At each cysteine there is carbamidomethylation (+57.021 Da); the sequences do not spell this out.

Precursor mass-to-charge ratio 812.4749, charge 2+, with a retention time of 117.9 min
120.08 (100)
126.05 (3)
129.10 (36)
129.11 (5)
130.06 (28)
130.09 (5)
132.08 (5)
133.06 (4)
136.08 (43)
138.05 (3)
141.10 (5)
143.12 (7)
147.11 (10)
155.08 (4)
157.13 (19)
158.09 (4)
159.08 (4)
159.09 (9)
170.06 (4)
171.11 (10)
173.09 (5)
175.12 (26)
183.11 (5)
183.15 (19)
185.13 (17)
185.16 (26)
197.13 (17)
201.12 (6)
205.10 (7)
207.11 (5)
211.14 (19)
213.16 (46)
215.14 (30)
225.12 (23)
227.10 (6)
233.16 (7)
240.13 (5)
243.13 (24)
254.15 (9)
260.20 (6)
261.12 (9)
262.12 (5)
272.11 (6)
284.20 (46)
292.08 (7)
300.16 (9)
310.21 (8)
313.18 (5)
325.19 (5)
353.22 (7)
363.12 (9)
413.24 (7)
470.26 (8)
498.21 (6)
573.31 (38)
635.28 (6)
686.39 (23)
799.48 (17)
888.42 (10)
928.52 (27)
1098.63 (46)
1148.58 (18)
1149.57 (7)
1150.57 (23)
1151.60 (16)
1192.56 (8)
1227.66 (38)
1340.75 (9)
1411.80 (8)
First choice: VLAIEGIELIGINNR
Confidence: 0.99
Modifications: none
Chemical formula: C72H126N20O22
Mass error: -0.2 ppm
Measured neutral mass: 1622.935 Da
Matched peaks: 175.12 -> y1; 573.31 -> y5; 686.39 -> y6; 799.48 -> y7; 928.52 -> y8; 1098.63 -> y10; 1227.66 -> y11; 1340.75 -> y12; 1411.80 -> y13; 213.16 -> b2; 284.20 -> b3; 158.09 -> y1-NH3; 185.16 -> a2; 300.16 -> internal-IEG; 413.24 -> internal-IEGI

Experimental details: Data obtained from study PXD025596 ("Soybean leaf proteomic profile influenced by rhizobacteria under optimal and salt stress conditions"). The sample was sourced from Glycine max. Experimental condition: material: leaf; setting: growth chamber, vermiculite; time: 28 days after planting. Enzyme: trypsin. Source instrument: Q Exactive HF.